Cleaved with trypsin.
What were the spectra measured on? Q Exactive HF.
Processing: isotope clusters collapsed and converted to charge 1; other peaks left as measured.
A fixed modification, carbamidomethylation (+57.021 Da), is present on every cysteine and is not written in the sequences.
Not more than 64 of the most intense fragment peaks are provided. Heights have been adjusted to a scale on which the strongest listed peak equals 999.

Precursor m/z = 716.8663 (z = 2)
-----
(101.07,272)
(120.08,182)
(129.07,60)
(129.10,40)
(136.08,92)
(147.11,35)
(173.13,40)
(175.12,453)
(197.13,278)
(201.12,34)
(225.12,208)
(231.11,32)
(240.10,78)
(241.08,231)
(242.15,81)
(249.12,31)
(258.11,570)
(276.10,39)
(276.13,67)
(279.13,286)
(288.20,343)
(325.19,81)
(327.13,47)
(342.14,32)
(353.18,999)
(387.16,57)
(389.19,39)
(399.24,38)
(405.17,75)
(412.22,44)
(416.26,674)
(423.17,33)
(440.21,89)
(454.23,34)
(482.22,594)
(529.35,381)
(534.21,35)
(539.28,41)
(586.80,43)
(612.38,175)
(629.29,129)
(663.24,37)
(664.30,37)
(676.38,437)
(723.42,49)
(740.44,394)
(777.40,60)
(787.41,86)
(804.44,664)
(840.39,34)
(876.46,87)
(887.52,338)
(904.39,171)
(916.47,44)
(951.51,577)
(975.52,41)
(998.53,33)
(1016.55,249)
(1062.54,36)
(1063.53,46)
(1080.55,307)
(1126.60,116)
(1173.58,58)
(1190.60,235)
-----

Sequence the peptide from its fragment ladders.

For the precursor at m/z 716.8663 in charge state 2+, the neutral mass is 1431.718 Da.

y ladder as read from the C-terminus, with water plus a proton (19.018) as the base:
y1 175.12: +156.10 = R
y2 288.20: +113.08 = L/I
y3 416.26: +128.06 = Q
y4 529.35: +113.09 = L/I
y5 676.38: +147.03 = M(+15.99)
y6 804.44: +128.06 = Q
y7 951.51: +147.07 = F
y8 1080.55: +129.04 = E
MH+ minus the last y ion: 352.18 = a stretch of undetermined residues

Beginning at a proton (1.007), read the b ions from the N-terminus:
b? 225.12: +224.11 = a stretch of undetermined residues
b? 353.18: +128.06 = Q
b? 482.22: +129.04 = E
b? 629.29: +147.07 = F
b? 904.39: +275.10 = a gap that may be M(+15.99) + Q (this step gives no order)

These steps get as far as <224.11>QEFQM[Oxidation]LQLR, leaving the gaps open. Mass does not tell L from I, so L stands for either.

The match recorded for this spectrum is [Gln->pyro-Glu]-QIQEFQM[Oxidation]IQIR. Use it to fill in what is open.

The gap of 224.11 is [Gln->pyro-Glu]-QI, calculated 224.116.
The peptide's calculated mass is 1431.718 Da.

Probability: 99%
What each peak is:
ion	m/z
immonium Q	101.07
immonium F	120.08
y1	175.12
a2	197.13
b2	225.12
int. QE-H2O	240.10
int. IQ	242.15
int. QE	258.11
int. QM[Oxidation]	276.10
int. FQ	276.13
y2	288.20
a3	325.19
b3	353.18
int. QEF-H2O	387.16
int. QM[Oxidation]I	389.19
y3-NH3	399.24
int. QEF	405.17
y3	416.26
int. FQM[Oxidation]	423.17
a4	454.23
b4	482.22
y4	529.35
y5-CH4SO	612.38
b5	629.29
y5	676.38
y6-CH4SO	740.44
y6-NH3	787.41
y6	804.44
b7-CH4SO	840.39
b7	904.39
y7	951.51
y8-CH4SO	1016.55
y8-H2O	1062.54
y8-NH3	1063.53
y8	1080.55
y9-H2O	1190.60